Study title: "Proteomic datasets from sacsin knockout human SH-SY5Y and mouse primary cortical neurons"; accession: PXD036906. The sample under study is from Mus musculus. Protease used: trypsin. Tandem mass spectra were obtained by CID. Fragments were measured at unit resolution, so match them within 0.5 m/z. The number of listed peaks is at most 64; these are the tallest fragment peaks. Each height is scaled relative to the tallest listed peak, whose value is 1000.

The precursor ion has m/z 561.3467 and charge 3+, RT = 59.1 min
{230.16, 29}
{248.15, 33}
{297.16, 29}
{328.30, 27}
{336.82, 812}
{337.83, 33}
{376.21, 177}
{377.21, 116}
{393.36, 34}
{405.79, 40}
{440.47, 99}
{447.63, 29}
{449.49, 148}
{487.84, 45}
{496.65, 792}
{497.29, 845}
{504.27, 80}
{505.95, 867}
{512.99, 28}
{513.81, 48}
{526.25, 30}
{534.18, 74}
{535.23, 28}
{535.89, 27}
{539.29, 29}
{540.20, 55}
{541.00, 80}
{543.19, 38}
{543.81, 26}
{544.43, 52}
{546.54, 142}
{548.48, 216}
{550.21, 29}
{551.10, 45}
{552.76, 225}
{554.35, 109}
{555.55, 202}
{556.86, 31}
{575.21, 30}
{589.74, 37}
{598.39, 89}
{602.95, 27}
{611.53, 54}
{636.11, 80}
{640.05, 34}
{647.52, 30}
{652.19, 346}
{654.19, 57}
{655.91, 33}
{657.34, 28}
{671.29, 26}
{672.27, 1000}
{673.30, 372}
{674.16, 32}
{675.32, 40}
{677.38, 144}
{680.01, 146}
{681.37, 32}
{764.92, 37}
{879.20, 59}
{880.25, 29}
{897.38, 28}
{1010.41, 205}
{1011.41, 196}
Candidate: [+229.1629]-LPTPTASLPAQK[+229.1629] (99%)
Mods: a TMT 6/10/11-plex tag on the N-terminus and a TMT 6/10/11-plex tag on K12 | Calculated mass: 1681.0180 Da | Intensity explained: 56% | Bond coverage: 6 of 11 | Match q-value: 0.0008 | Protein: WW domain-containing adapter protein with coiled-coil (Wac, Q924H7) | Protein positions: 291-302 | Stretches of unproven order: L1-A6
Fragment assignments: y4++ 336.82, y1 376.21, b6++ 405.79, b7-H2O++ or b2 440.47, b7++ 449.49, b8-H2O++ 496.65, y2 504.27, b8++ 505.95, b9++ 554.35, precursor-H2O+++ 555.55, y3 575.21, y4 672.27, y4 isotope 673.30, b7 897.38, b8 1010.41